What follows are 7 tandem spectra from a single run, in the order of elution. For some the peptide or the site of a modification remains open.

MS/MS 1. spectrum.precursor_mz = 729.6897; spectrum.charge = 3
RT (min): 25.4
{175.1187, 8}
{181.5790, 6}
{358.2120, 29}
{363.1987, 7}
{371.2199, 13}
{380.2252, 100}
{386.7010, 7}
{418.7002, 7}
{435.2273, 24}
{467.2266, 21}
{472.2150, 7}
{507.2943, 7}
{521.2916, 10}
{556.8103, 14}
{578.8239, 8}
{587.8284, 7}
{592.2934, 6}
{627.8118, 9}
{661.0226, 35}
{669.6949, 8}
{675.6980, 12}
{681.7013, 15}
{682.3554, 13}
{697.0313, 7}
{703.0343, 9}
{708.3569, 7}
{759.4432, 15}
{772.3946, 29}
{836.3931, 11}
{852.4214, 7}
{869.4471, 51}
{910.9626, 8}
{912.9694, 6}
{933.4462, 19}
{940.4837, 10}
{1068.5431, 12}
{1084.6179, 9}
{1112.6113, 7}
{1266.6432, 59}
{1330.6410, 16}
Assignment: (+304.21)-RNTT(+79.97)PTGAAPPAGM(+15.99)TSTR - 0.85
Peaks accounted for:
{175.1187, 8} (y1)
{181.5790, 6} (unassigned)
{358.2120, 29} (unassigned)
{363.1987, 7} (y3)
{371.2199, 13} (unassigned)
{380.2252, 100} (b4-H3PO4 2+)
{386.7010, 7} (y8-CH4SO 2+)
{418.7002, 7} (y8 2+)
{435.2273, 24} (y9-CH4SO 2+)
{467.2266, 21} (y9 2+)
{472.2150, 7} (unassigned)
{507.2943, 7} (unassigned)
{521.2916, 10} (unassigned)
{556.8103, 14} (unassigned)
{578.8239, 8} (b9-H3PO4 2+)
{587.8284, 7} (unassigned)
{592.2934, 6} (b8 2+)
{627.8118, 9} (b9 2+)
{661.0226, 35} (unassigned)
{669.6949, 8} (unassigned)
{675.6980, 12} (unassigned)
{681.7013, 15} (unassigned)
{682.3554, 13} (unassigned)
{697.0313, 7} (precursor-H3PO4 3+)
{703.0343, 9} (unassigned)
{708.3569, 7} (precursor-CH4SO 3+)
{759.4432, 15} (b4-H3PO4)
{772.3946, 29} (y8-CH4SO)
{836.3931, 11} (y8)
{852.4214, 7} (unassigned)
{869.4471, 51} (y9-CH4SO)
{910.9626, 8} (unassigned)
{912.9694, 6} (unassigned)
{933.4462, 19} (y9)
{940.4837, 10} (y10-CH4SO)
{1068.5431, 12} (y12-CH4SO)
{1084.6179, 9} (unassigned)
{1112.6113, 7} (unassigned)
{1266.6432, 59} (y14-CH4SO)
{1330.6410, 16} (y14)

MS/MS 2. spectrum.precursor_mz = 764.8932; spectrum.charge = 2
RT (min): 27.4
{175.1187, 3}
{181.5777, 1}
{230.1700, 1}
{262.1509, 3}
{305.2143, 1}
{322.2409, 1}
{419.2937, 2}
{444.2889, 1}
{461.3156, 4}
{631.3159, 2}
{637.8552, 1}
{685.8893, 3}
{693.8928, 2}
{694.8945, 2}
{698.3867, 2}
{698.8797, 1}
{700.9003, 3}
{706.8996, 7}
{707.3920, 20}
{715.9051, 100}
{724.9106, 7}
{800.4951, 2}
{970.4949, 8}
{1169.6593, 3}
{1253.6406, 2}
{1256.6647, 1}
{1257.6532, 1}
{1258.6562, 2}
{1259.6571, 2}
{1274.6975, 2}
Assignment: (+304.21)-RPLEATQS(+79.97)SR - 0.60; alternatively (+304.21)-RPLEAT(+79.97)QSSR - 0.30
Peaks accounted for, assuming the first:
{175.1187, 3} (y1)
{181.5777, 1} (unassigned)
{230.1700, 1} (unassigned)
{262.1509, 3} (y2)
{305.2143, 1} (intact tag)
{322.2409, 1} (unassigned)
{419.2937, 2} (unassigned)
{444.2889, 1} (unassigned)
{461.3156, 4} (b1)
{631.3159, 2} (y6-H3PO4)
{637.8552, 1} (unassigned)
{685.8893, 3} (unassigned)
{693.8928, 2} (unassigned)
{694.8945, 2} (unassigned)
{698.3867, 2} (unassigned)
{698.8797, 1} (unassigned)
{700.9003, 3} (unassigned)
{706.8996, 7} (unassigned)
{707.3920, 20} (unassigned)
{715.9051, 100} (precursor-H3PO4 2+)
{724.9106, 7} (unassigned)
{800.4951, 2} (b4)
{970.4949, 8} (y9-H3PO4)
{1169.6593, 3} (b8-H3PO4)
{1253.6406, 2} (unassigned)
{1256.6647, 1} (unassigned)
{1257.6532, 1} (unassigned)
{1258.6562, 2} (unassigned)
{1259.6571, 2} (unassigned)
{1274.6975, 2} (unassigned)

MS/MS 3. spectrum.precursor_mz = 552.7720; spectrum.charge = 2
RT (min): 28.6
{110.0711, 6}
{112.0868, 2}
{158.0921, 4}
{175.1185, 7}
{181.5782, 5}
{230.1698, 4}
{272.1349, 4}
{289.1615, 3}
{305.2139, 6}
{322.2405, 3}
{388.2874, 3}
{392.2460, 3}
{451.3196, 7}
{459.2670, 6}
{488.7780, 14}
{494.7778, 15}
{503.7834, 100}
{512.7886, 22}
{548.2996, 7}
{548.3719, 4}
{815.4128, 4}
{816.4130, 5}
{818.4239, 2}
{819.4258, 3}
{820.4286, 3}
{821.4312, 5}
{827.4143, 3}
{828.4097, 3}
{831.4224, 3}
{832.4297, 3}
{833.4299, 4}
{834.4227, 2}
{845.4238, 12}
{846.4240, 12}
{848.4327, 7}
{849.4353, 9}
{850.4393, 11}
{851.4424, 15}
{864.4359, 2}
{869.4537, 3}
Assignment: (+304.21)-SSS(+79.97)GLGGR - 0.65; alternatively (+304.21)-SS(+79.97)SGLGGR - 0.30
Peaks accounted for, assuming the first:
{110.0711, 6} (unassigned)
{112.0868, 2} (immonium R-NH3)
{158.0921, 4} (y1-NH3)
{175.1185, 7} (y1)
{181.5782, 5} (unassigned)
{230.1698, 4} (unassigned)
{272.1349, 4} (y3-NH3)
{289.1615, 3} (y3)
{305.2139, 6} (intact tag)
{322.2405, 3} (unassigned)
{388.2874, 3} (unassigned)
{392.2460, 3} (b1)
{451.3196, 7} (unassigned)
{459.2670, 6} (y5)
{488.7780, 14} (unassigned)
{494.7778, 15} (unassigned)
{503.7834, 100} (precursor-H3PO4 2+)
{512.7886, 22} (unassigned)
{548.2996, 7} (b3-H3PO4)
{548.3719, 4} (unassigned)
{815.4128, 4} (unassigned)
{816.4130, 5} (unassigned)
{818.4239, 2} (unassigned)
{819.4258, 3} (unassigned)
{820.4286, 3} (unassigned)
{821.4312, 5} (unassigned)
{827.4143, 3} (unassigned)
{828.4097, 3} (unassigned)
{831.4224, 3} (unassigned)
{832.4297, 3} (unassigned)
{833.4299, 4} (unassigned)
{834.4227, 2} (unassigned)
{845.4238, 12} (unassigned)
{846.4240, 12} (unassigned)
{848.4327, 7} (unassigned)
{849.4353, 9} (unassigned)
{850.4393, 11} (unassigned)
{851.4424, 15} (unassigned)
{864.4359, 2} (unassigned)
{869.4537, 3} (unassigned)

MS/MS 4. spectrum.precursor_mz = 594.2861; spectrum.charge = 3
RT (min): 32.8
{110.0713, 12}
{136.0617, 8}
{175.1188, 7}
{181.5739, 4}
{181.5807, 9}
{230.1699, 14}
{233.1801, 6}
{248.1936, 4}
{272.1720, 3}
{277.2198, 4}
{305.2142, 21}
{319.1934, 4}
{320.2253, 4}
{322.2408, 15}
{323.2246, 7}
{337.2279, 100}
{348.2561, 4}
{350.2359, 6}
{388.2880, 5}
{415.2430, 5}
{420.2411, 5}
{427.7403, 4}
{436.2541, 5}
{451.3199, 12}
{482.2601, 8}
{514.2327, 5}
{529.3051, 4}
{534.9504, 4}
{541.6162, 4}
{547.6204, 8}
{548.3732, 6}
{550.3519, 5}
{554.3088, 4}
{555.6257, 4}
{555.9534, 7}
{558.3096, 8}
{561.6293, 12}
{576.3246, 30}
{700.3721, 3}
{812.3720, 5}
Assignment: (+304.21)-DYNDGRRT(+79.97)FPR - 0.90
Peaks accounted for:
{110.0713, 12} (unassigned)
{136.0617, 8} (unassigned)
{175.1188, 7} (y1)
{181.5739, 4} (unassigned)
{181.5807, 9} (unassigned)
{230.1699, 14} (unassigned)
{233.1801, 6} (unassigned)
{248.1936, 4} (unassigned)
{272.1720, 3} (y2)
{277.2198, 4} (unassigned)
{305.2142, 21} (intact tag)
{319.1934, 4} (unassigned)
{320.2253, 4} (unassigned)
{322.2408, 15} (unassigned)
{323.2246, 7} (unassigned)
{337.2279, 100} (unassigned)
{348.2561, 4} (unassigned)
{350.2359, 6} (unassigned)
{388.2880, 5} (unassigned)
{415.2430, 5} (unassigned)
{420.2411, 5} (b1)
{427.7403, 4} (unassigned)
{436.2541, 5} (y7-H3PO4 2+)
{451.3199, 12} (unassigned)
{482.2601, 8} (unassigned)
{514.2327, 5} (unassigned)
{529.3051, 4} (unassigned)
{534.9504, 4} (unassigned)
{541.6162, 4} (unassigned)
{547.6204, 8} (unassigned)
{548.3732, 6} (unassigned)
{550.3519, 5} (unassigned)
{554.3088, 4} (unassigned)
{555.6257, 4} (unassigned)
{555.9534, 7} (unassigned)
{558.3096, 8} (unassigned)
{561.6293, 12} (precursor-H3PO4 3+)
{576.3246, 30} (unassigned)
{700.3721, 3} (unassigned)
{812.3720, 5} (b4)

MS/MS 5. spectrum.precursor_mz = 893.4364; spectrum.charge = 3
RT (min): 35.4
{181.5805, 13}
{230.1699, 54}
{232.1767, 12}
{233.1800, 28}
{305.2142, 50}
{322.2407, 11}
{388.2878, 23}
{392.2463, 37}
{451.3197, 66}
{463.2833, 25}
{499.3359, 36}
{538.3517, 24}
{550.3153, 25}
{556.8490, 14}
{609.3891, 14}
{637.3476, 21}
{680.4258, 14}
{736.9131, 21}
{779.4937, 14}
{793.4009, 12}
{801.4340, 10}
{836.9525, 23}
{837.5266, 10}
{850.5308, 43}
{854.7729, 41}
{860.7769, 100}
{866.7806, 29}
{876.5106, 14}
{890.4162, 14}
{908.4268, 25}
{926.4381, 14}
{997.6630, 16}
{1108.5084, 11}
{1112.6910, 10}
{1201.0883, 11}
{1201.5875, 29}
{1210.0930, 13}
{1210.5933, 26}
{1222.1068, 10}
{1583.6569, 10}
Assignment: (+304.21)-SASSS(+79.97)SDAEGSSEDNK(+304.21)K(+304.21) - 0.50; alternatively (+304.21)-SASSSS(+79.97)DAEGSSEDNK(+304.21)K(+304.21) - 0.45
Peaks accounted for, assuming the first:
{181.5805, 13} (unassigned)
{230.1699, 54} (unassigned)
{232.1767, 12} (unassigned)
{233.1800, 28} (unassigned)
{305.2142, 50} (intact tag)
{322.2407, 11} (unassigned)
{388.2878, 23} (unassigned)
{392.2463, 37} (b1)
{451.3197, 66} (y1)
{463.2833, 25} (b2)
{499.3359, 36} (y3 2+)
{538.3517, 24} (unassigned)
{550.3153, 25} (b3)
{556.8490, 14} (y4 2+)
{609.3891, 14} (unassigned)
{637.3476, 21} (b4)
{680.4258, 14} (unassigned)
{736.9131, 21} (y8 2+)
{779.4937, 14} (unassigned)
{793.4009, 12} (b6-H3PO4)
{801.4340, 10} (y9 2+)
{836.9525, 23} (y10 2+)
{837.5266, 10} (unassigned)
{850.5308, 43} (unassigned)
{854.7729, 41} (unassigned)
{860.7769, 100} (precursor-H3PO4 3+)
{866.7806, 29} (unassigned)
{876.5106, 14} (unassigned)
{890.4162, 14} (unassigned)
{908.4268, 25} (b7-H3PO4)
{926.4381, 14} (unassigned)
{997.6630, 16} (y3)
{1108.5084, 11} (y15 2+)
{1112.6910, 10} (y4)
{1201.0883, 11} (unassigned)
{1201.5875, 29} (unassigned)
{1210.0930, 13} (unassigned)
{1210.5933, 26} (unassigned)
{1222.1068, 10} (unassigned)
{1583.6569, 10} (b14-H3PO4)

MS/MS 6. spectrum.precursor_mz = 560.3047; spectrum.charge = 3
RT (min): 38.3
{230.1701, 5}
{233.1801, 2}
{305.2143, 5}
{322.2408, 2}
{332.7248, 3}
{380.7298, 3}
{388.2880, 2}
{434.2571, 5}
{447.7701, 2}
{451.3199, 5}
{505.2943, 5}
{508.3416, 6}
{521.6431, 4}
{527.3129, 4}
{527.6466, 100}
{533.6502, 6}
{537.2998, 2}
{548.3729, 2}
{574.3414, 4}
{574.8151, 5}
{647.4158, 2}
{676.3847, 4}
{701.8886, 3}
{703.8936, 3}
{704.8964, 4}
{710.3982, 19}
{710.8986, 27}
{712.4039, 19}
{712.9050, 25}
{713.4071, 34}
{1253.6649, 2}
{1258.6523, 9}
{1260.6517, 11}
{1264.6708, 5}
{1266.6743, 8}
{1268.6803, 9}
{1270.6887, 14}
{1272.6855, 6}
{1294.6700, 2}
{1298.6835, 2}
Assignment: (+304.21)-EALS(+79.97)TERGK(+304.21) - 0.95
Peaks accounted for:
{230.1701, 5} (unassigned)
{233.1801, 2} (unassigned)
{305.2143, 5} (intact tag)
{322.2408, 2} (unassigned)
{332.7248, 3} (y3 2+)
{380.7298, 3} (unassigned)
{388.2880, 2} (unassigned)
{434.2571, 5} (b1)
{447.7701, 2} (y5 2+)
{451.3199, 5} (y1)
{505.2943, 5} (b2)
{508.3416, 6} (y2)
{521.6431, 4} (unassigned)
{527.3129, 4} (unassigned)
{527.6466, 100} (precursor-H3PO4 3+)
{533.6502, 6} (unassigned)
{537.2998, 2} (b7-H3PO4 2+)
{548.3729, 2} (unassigned)
{574.3414, 4} (y8-H3PO4 2+)
{574.8151, 5} (unassigned)
{647.4158, 2} (y3-NH3)
{676.3847, 4} (unassigned)
{701.8886, 3} (unassigned)
{703.8936, 3} (unassigned)
{704.8964, 4} (unassigned)
{710.3982, 19} (unassigned)
{710.8986, 27} (unassigned)
{712.4039, 19} (unassigned)
{712.9050, 25} (unassigned)
{713.4071, 34} (unassigned)
{1253.6649, 2} (unassigned)
{1258.6523, 9} (unassigned)
{1260.6517, 11} (unassigned)
{1264.6708, 5} (unassigned)
{1266.6743, 8} (unassigned)
{1268.6803, 9} (unassigned)
{1270.6887, 14} (unassigned)
{1272.6855, 6} (unassigned)
{1294.6700, 2} (unassigned)
{1298.6835, 2} (unassigned)

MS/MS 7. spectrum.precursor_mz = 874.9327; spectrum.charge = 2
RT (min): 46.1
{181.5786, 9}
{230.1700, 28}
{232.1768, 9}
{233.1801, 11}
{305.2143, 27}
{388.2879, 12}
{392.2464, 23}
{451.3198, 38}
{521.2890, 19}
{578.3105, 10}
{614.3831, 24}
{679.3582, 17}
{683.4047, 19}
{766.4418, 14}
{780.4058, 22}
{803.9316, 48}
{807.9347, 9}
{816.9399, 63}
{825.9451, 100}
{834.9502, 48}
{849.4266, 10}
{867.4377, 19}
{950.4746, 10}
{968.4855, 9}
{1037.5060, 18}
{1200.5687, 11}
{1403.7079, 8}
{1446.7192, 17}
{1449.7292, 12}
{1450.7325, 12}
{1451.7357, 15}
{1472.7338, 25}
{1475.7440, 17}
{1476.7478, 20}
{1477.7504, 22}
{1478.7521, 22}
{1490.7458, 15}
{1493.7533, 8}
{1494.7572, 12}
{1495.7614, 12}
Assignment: (+304.21)-SEGTTSTS(+79.97)YK(+304.21) - 0.99
Peaks accounted for:
{181.5786, 9} (unassigned)
{230.1700, 28} (unassigned)
{232.1768, 9} (unassigned)
{233.1801, 11} (unassigned)
{305.2143, 27} (intact tag)
{388.2879, 12} (unassigned)
{392.2464, 23} (b1)
{451.3198, 38} (y1)
{521.2890, 19} (b2)
{578.3105, 10} (b3)
{614.3831, 24} (y2)
{679.3582, 17} (b4)
{683.4047, 19} (y3-H3PO4)
{766.4418, 14} (unassigned)
{780.4058, 22} (b5)
{803.9316, 48} (unassigned)
{807.9347, 9} (unassigned)
{816.9399, 63} (unassigned)
{825.9451, 100} (precursor-H3PO4 2+)
{834.9502, 48} (unassigned)
{849.4266, 10} (b6-H2O)
{867.4377, 19} (b6)
{950.4746, 10} (b7-H2O)
{968.4855, 9} (b7)
{1037.5060, 18} (b8-H3PO4)
{1200.5687, 11} (b9-H3PO4)
{1403.7079, 8} (unassigned)
{1446.7192, 17} (unassigned)
{1449.7292, 12} (unassigned)
{1450.7325, 12} (unassigned)
{1451.7357, 15} (unassigned)
{1472.7338, 25} (unassigned)
{1475.7440, 17} (unassigned)
{1476.7478, 20} (unassigned)
{1477.7504, 22} (unassigned)
{1478.7521, 22} (unassigned)
{1490.7458, 15} (unassigned)
{1493.7533, 8} (unassigned)
{1494.7572, 12} (unassigned)
{1495.7614, 12} (unassigned)

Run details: The sample under study is from Mus musculus. The study asks how the Parkinson's disease-linked LRRK2 G2019S variant, and a kinase-dead D1994A mutant, change LRRK2 substrate phosphorylation in mouse bone marrow-derived macrophages after lysosomal damage. Wild-type and mutant macrophages, untreated or treated with LLOMe, were compared by TMTpro 16-plex proteomics and phosphoproteomics with four replicates per condition. Sample conditions: material: bone marrow-derived macrophages. Enzymatic digestion was performed using trypsin. Acquisition: HCD on Orbitrap Eclipse.